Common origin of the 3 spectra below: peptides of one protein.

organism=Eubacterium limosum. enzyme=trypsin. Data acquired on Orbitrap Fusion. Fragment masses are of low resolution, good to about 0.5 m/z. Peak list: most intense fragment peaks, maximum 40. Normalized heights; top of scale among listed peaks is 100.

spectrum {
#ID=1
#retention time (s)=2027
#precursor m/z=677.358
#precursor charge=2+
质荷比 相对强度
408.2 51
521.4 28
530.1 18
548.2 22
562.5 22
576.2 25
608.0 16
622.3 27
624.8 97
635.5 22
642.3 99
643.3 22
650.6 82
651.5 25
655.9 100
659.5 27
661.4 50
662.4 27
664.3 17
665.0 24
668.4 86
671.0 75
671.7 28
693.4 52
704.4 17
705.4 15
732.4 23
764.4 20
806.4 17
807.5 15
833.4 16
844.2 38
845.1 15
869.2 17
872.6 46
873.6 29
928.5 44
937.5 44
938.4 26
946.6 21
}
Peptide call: SDTIMIATLNFK
Match confidence: very high, 99%
Runners-up: none in contention
Identified fragments: y3 = 408.2, y4 = 521.4, b5 = 548.2, y5 = 622.3, b6 = 661.4, b6 iso1 = 662.4, precursor-H2O++ = 668.4, y6 = 693.4, b7 = 732.4, y7 = 806.4, b8 = 833.4, b9-H2O = 928.5, y8 = 937.5, y8 iso1 = 938.4, b9 = 946.6

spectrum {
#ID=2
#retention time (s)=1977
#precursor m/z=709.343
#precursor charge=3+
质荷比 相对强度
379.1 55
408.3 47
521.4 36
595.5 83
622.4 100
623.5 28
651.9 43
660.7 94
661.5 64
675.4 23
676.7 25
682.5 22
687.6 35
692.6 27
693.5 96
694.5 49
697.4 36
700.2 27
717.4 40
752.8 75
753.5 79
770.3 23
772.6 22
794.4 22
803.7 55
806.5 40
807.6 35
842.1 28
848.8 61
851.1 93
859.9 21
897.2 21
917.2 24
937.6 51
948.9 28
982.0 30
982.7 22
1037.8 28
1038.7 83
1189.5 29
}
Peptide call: DDVDGDRSDTIMIATLNFK
Match confidence: very high, 99%
Runners-up: none in contention
Identified fragments: y3 = 408.3, y4 = 521.4, b11++ = 595.5, y5 = 622.4, y5 iso1 = 623.5, b12-H2O++ = 651.9, b12++ = 660.7, y6-H2O = 675.4, y6 = 693.5, y6 iso1 = 694.5, b13++ = 717.4, b14++ = 752.8, b15-H2O++ = 794.4, b15++ = 803.7, y7 = 806.5, b16-H2O++ = 851.1, b16++ = 859.9, b17++ = 917.2, y8 = 937.6, y17++ = 948.9, b11 = 1189.5

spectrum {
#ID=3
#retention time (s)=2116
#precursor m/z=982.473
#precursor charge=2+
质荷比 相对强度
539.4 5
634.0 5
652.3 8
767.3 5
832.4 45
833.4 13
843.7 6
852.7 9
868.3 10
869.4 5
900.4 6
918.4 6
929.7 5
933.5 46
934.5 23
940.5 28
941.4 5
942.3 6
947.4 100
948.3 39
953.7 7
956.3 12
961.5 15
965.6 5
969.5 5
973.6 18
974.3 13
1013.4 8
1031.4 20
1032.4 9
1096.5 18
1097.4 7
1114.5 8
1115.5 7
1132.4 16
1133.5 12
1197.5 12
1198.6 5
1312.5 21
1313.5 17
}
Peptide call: FLYDIDTYTPTDQLMK
Match confidence: very high, 99%
Runners-up: none in contention
Identified fragments: b4 = 539.4, b5 = 652.3, b6 = 767.3, y7 = 832.4, y7 iso1 = 833.4, b7 = 868.3, b7 iso1 = 869.4, y8 = 933.5, y8 iso1 = 934.5, precursor-H2O++ = 973.6, b8-H2O = 1013.4, b8 = 1031.4, b8 iso1 = 1032.4, y9 = 1096.5, y9 iso1 = 1097.4, b9-H2O = 1114.5, b9-H2O iso1 = 1115.5, b9 = 1132.4, b9 iso1 = 1133.5, y10 = 1197.5, y10 iso1 = 1198.6, y11 = 1312.5, y11 iso1 = 1313.5

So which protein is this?
Cell envelope-related transcriptional attenuator domain-containing protein (B2M23_07210, A0AAC9QTE0).

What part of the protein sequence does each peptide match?
DDVDGDRSDTIMIATLNFK (65-83), SDTIMIATLNFK (72-83), FLYDIDTYTPTDQLMK (312-327).

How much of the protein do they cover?
Coverage = 35/373 residues = 9%.